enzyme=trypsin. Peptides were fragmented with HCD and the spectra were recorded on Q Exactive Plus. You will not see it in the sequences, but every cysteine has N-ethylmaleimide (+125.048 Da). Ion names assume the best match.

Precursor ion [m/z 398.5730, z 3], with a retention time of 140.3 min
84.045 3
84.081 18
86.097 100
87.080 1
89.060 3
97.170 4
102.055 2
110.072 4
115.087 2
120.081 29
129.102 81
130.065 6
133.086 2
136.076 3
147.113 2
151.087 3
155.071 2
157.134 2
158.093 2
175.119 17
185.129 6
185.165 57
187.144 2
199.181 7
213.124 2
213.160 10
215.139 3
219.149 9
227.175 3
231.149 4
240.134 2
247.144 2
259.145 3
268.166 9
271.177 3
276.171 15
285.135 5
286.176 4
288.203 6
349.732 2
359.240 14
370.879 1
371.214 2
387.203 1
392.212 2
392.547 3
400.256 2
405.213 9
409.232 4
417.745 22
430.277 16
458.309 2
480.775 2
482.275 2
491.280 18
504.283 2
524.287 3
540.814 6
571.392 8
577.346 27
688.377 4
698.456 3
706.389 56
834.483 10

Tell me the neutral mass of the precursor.
1192.697 Da, found by subtracting 1.00728 from the m/z and multiplying the difference by 3.

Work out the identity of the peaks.
175.119 = y1 +R, 288.203 = y2 +L, 359.240 = y3 +A, 430.277 = y4 +A, 577.346 = y5 +F, 706.389 = y6 +E, 834.483 = y7 +K, 417.745 = y7++, 491.280 = y8++ +F, 540.814 = y9++ +V, 213.160 = b2 +LV, 158.093 = y1-NH3, 271.177 = y2-NH3, 688.377 = y6-H2O, 482.275 = y8-H2O++, 409.232 = b7-H2O++, 185.165 = a2, 157.134 = internal AL-CO, 185.129 = internal AL, 219.149 = internal VF-CO, 247.144 = internal VF, 276.171 = internal FK, 387.203 = internal FKE-H2O, 405.213 = internal FKE, 504.283 = internal VFKE, 84.045 = imm. E-H2O, 84.081 = imm. K-NH3, 86.097 = imm. L/I, 102.055 = imm. E, 120.081 = imm. F

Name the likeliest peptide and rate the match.
1) LVFKEFAALR (0.99)

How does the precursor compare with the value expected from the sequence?
Expected m/z 398.5729; deviation +0.3 ppm.

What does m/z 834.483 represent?
m/z 834.483 is due to y7, that is, the last 7 residues (KEFAALR), charge 1+.

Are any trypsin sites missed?
1 in total, after K4.

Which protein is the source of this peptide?
Major facilitator superfamily transporter 16, isoform B (MFS16, Q8MLW5), residues 548 to 557.